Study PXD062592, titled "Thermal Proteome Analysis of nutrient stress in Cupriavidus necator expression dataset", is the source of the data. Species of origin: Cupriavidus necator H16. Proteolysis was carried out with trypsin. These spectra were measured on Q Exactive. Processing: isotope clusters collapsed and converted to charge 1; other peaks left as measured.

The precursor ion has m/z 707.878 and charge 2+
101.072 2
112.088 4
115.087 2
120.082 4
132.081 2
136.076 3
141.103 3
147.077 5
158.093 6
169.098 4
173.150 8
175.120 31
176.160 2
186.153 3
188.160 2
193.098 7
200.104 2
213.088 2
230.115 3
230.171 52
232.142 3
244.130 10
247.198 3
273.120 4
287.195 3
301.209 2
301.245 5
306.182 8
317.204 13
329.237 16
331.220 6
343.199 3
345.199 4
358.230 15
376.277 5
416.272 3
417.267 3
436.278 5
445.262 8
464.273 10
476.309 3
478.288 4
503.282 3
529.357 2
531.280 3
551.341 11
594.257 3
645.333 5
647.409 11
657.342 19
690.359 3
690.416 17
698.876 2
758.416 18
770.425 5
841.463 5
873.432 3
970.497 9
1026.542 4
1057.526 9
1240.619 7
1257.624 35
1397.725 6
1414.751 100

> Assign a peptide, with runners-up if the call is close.
(tmt)-QSPDIAQGVDR
Probability correct: 0.99

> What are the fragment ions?
Imm-Q 101.072 | Imm-R-NH3 112.088 | y1-NH3 158.093 | y1 175.120 | whole tag 230.171 | y2-NH3 273.120 | b1 358.230 | a2 417.267 | b2 445.262 | y6 645.333 | b4 657.342 | parent-H2O++ 698.876 | y7 758.416 | b5 770.425 | b6 841.463 | y9 970.497 | b8 1026.542 | y10 1057.526 | parent 1414.751

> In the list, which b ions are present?
b1, b2, b4, b5, b6 and b8.

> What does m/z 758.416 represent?
m/z 758.416 represents y7, namely the last 7 residues (IAQGVDR), charge 1+.

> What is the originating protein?
S-adenosylmethionine synthase (metK, Q0KF39), residues 100 to 110.

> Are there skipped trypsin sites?
Zero.